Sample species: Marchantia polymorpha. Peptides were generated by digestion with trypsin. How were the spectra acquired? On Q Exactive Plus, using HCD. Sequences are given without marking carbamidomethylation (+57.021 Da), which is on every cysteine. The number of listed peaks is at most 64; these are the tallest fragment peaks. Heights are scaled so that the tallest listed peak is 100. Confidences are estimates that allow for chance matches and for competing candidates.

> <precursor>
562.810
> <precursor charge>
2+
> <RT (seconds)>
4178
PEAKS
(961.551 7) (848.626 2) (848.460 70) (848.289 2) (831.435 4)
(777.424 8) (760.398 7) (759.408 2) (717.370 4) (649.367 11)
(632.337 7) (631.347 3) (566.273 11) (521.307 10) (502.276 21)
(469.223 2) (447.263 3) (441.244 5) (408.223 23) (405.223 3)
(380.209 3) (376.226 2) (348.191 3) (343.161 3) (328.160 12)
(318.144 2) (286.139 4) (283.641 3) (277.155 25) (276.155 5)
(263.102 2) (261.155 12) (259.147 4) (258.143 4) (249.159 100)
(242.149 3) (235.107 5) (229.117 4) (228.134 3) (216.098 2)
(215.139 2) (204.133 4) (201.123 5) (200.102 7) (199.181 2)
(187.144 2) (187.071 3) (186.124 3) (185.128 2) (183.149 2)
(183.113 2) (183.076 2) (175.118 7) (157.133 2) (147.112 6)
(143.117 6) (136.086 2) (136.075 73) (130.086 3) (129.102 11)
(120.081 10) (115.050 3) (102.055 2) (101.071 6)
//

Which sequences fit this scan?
{"YIAQQIFGGK": 0.99}

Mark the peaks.
249.159 a2, 136.075 immonium Y, 848.460 y8, 277.155 b2, 408.223 y4, 261.155 y3, 328.160 int. AQQ, 129.102 y1-H2O, 649.367 y6, 120.081 immonium F, 521.307 y5, 777.424 y7, 632.337 y6-NH3, 760.398 y7-NH3, 961.551 y9, 200.102 int. AQ, 101.071 immonium Q, 147.112 y1, 441.244 int. IAQQ, 204.133 y2, 831.435 y8-NH3, 348.191 b3, 242.149 int. QI, 115.050 int. GG, 130.086 y1-NH3, 186.124 y2-H2O, 185.128 int. IA, 157.133 int. IA-CO

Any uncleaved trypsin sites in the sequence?
Missed sites: 0.